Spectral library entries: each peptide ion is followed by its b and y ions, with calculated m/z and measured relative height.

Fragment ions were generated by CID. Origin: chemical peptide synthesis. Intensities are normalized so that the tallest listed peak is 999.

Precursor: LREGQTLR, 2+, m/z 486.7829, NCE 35
175.119 969 y1
228.632 50 b4 2+
259.158 20 y4 2+
270.192 180 b2
287.669 30 y5 2+
288.203 110 y2
343.185 90 b6 2+
352.190 20 y6 2+
389.251 220 y3
399.235 669 b3
430.241 100 y7 2+
456.257 440 b4
517.309 80 y4
574.331 829 y5
584.315 480 b5
685.363 629 b6
703.373 390 y6
798.447 999 b7

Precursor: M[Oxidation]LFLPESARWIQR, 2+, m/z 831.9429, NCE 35
261.127 190 b2
408.195 999 b3
415.243 238 y6 2+
416.262 238 y3
458.759 904 y7 2+
521.279 333 b4
531.276 95 b9 2+
571.807 809 y9 2+
602.341 951 y4
618.332 48 b5
624.316 143 b10 2+
628.349 476 y10 2+
680.858 238 b11 2+
701.883 761 y11 2+
744.887 285 b12 2+
747.375 476 b6
758.442 856 y5
905.444 95 b8
916.511 809 y7
1045.554 95 y8
1061.545 380 b9
1142.607 571 y9
1247.624 95 b10
1255.691 95 y10
1360.708 143 b11
1402.759 48 y11
1488.767 761 b12
1515.843 48 y12

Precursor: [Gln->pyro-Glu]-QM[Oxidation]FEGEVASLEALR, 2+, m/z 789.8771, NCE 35
259.075 40 b2
288.203 80 y2
359.240 210 y3
406.143 100 b3
429.756 20 y8 2+
488.283 569 y4
494.277 20 y9 2+
535.186 280 b4
587.309 40 y11 2+
592.207 140 b5
601.367 230 y5
660.843 430 y12 2+
688.399 869 y6
721.250 500 b6
734.361 20 y13 2+
759.436 999 y7
820.318 609 b7
858.504 529 y8
891.355 749 b8
978.387 210 b9
987.547 80 y9
1044.568 250 y10
1091.471 80 b10
1173.611 50 y11
1220.514 220 b11
1291.551 180 b12
1320.679 30 y12
1404.635 310 b13